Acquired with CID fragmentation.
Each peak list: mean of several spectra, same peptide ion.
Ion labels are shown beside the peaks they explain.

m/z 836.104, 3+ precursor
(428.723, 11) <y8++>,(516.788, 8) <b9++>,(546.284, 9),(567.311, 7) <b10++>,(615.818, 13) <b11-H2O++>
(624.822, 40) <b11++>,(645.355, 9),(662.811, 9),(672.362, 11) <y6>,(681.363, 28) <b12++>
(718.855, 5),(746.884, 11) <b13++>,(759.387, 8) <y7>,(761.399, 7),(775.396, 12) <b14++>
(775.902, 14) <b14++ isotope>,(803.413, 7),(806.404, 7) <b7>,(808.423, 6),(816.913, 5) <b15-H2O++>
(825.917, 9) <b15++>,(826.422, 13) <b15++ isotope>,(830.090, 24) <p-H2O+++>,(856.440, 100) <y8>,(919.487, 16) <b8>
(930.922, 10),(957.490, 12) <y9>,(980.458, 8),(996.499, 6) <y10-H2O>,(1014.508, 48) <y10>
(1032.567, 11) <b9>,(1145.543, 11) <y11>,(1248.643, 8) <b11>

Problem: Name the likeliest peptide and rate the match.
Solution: NVVHQLDIITDLMGTPSPEAISR (very high, 99%)

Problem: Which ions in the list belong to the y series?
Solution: y6, y7, y8, y9, y10 and y11.